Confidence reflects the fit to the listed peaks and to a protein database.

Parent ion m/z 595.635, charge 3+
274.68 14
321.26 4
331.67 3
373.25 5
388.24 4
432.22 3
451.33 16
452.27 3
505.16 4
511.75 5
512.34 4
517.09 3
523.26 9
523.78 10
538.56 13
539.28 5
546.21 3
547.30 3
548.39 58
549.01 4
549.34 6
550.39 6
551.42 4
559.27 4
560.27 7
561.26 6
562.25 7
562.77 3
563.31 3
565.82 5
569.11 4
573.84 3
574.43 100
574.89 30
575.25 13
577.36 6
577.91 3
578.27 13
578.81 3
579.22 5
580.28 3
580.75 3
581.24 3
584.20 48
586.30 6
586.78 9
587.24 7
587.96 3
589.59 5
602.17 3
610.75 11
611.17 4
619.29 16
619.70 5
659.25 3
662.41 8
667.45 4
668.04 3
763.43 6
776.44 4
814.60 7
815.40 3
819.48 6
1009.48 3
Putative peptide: EHDPVGQM(ox)VNNPK(tmtpro), probability 99%
Mods: oxidation on M8 and a TMTpro tag on K13
Chemical formula: C69[13C]7H122N20[15N]2O25S
Calculated monoisotopic mass: 1783.8848 Da
Matched intensity: 30%
Backbone bonds with an ion: 6 of 12
Organism: Homo sapiens
What each peak is:
274.68 14 y(2)++
321.26 4 unassigned
331.67 3 unassigned
373.25 5 unassigned
388.24 4 unassigned
432.22 3 unassigned
451.33 16 y(1)
452.27 3 y(1) isotope
505.16 4 unassigned
511.75 5 y(6)++
512.34 4 unassigned
517.09 3 unassigned
523.26 9 unassigned
523.78 10 unassigned
538.56 13 unassigned
539.28 5 unassigned
546.21 3 unassigned
547.30 3 unassigned
548.39 58 y(2)
549.01 4 unassigned
549.34 6 unassigned
550.39 6 unassigned
551.42 4 unassigned
559.27 4 unassigned
560.27 7 b(5)-H2O
561.26 6 unassigned
562.25 7 b(10)++
562.77 3 unassigned
563.31 3 unassigned
565.82 5 unassigned
569.11 4 unassigned
573.84 3 unassigned
574.43 100 unassigned
574.89 30 unassigned
575.25 13 unassigned
577.36 6 unassigned
577.91 3 unassigned
578.27 13 b(5)
578.81 3 unassigned
579.22 5 unassigned
580.28 3 unassigned
580.75 3 unassigned
581.24 3 unassigned
584.20 48 unassigned
586.30 6 unassigned
586.78 9 unassigned
587.24 7 unassigned
587.96 3 unassigned
589.59 5 unassigned
602.17 3 unassigned
610.75 11 b(11)-NH3++ or b(11)-H2O++
611.17 4 unassigned
619.29 16 b(11)++
619.70 5 unassigned
659.25 3 unassigned
662.41 8 y(3)
667.45 4 unassigned
668.04 3 unassigned
763.43 6 b(7)
776.44 4 y(4)
814.60 7 unassigned
815.40 3 unassigned
819.48 6 unassigned
1009.48 3 b(9)

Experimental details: Origin (species): Homo sapiens. Conditions of this sample: strain: Ramos; material: cells; extract: streptavidin enrichment of probe-labelled proteins (protein-directed ABPP); method: TMT multiplex, MS3, Orbitrap; multiplexed conditions: DMSO or competitors FWG-1A, FWG-1B, FWG-2A, FWG-2B (50 µM, 3 h) followed by alkyne probes FWG-3A, FWG-3B, FWG-4A, FWG-4B (10 µM, 1 h); fraction: 03. Proteins were proteolysed with trypsin. Fragmentation was done with CID. Fragment masses are of low resolution, good to about 0.5 m/z.